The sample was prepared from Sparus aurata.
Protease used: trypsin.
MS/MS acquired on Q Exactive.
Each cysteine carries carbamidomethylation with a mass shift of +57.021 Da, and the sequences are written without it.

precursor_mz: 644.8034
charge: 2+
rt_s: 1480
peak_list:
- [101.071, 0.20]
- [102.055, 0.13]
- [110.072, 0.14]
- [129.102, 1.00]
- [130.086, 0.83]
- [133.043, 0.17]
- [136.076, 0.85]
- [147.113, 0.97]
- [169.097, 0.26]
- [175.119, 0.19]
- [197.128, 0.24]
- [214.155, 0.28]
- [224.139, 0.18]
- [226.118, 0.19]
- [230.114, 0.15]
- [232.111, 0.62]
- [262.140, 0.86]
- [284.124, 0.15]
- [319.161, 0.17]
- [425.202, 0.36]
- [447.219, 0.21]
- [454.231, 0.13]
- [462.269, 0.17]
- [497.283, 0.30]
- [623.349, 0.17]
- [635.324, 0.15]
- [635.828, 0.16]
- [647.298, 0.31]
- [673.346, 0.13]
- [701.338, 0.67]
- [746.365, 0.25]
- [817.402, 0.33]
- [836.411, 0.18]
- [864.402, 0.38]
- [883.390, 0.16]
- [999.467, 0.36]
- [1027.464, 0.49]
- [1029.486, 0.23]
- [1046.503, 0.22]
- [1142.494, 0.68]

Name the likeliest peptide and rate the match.
CVGRVEYYDK, very high, 99%

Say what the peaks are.
imm. E 102.055 | y1-H2O+ 129.102 | y1-NH3+ 130.086 | a1+ 133.043 | imm. Y 136.076 | y1+ 147.113 | a2+ 232.111 | y2+ 262.140 | y3+ 425.202 | a6+ 673.346 | b6+ 701.338 | a7+ 836.411 | b7+ 864.402 | a8+ 999.467 | b8+ 1027.464 | b9+ 1142.494

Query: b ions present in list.
b6, b7, b8 and b9.

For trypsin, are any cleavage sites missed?
Total missed: 1 (after R4).

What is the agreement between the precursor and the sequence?
The theoretical m/z is 644.8032, which gives an error of +0.4 ppm.

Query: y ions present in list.
y1, y2 and y3.